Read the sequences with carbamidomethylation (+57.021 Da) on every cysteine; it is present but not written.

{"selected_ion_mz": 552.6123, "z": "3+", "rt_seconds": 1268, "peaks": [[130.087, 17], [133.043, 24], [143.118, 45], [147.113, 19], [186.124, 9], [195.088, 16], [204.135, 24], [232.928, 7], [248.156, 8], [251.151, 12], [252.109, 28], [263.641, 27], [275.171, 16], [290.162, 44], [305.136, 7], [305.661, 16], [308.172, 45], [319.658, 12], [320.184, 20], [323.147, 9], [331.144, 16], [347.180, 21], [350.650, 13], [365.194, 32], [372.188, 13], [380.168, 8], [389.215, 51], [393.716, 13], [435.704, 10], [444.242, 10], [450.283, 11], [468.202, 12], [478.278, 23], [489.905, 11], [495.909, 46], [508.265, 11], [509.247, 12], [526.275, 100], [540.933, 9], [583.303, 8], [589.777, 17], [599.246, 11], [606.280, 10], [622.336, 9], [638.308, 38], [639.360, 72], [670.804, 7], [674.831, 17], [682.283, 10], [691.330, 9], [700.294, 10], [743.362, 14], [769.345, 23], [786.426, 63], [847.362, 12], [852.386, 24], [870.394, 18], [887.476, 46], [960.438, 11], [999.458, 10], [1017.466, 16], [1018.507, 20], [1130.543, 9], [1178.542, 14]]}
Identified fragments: 147.113: y1+; 204.135: y2+; 275.171: y3+; 389.215: y4+; 526.275: y5+; 263.641: y5++; 639.360: y6+; 320.184: y6++; 786.426: y7+; 393.716: y7++; 887.476: y8+; 444.242: y8++; 1018.507: y9+; 1178.542: y10+; 589.777: y10++; 674.831: y12++; 743.362: y13++; 495.909: y13+++; 308.172: b3+; 365.194: b4+; 478.278: b5+; 638.308: b6+; 319.658: b6++; 769.345: b7+; 870.394: b8+; 435.704: b8++; 1017.466: b9+; 1130.543: b10+; 691.330: b12++; 130.087: y1-NH3+; 186.124: y2-H2O+; 372.188: y4-NH3+; 509.247: y5-NH3+; 622.336: y6-NH3+; 290.162: b3-H2O+; 347.180: b4-H2O+; 852.386: b8-H2O+; 999.458: b9-H2O+; 143.118: a2+; 450.283: a5+; 195.088: int HG; 251.151: int LH; 252.109: int HN; 323.147: int HNA; 331.144: int GIC; 380.168: int HNAG; 468.202: int HGIC; 133.043: immonium C(cam)
Candidate: GLHGICMTFLHNAGK (almost certain)
Formula: C72H114N22O19S2 | Mass error: +4.7 ppm | Matched intensity: 88% | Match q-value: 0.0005 | Organism: Homo sapiens | Observed mass: 1654.815 Da | Stretches of unproven order: G1-L2

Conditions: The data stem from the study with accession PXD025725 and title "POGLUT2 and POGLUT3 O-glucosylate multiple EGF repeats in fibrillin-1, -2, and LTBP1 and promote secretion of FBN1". Taxonomy: Homo sapiens. The sample: strain: HEK293T; material: recombinant protein purified from conditioned medium; genotype: POGLUT2 and POGLUT3 double knockout; protein: FBN1 N-terminal fragment. Enzyme used for proteolysis: trypsin. Tandem mass spectra were obtained on Q Exactive by means of HCD fragmentation.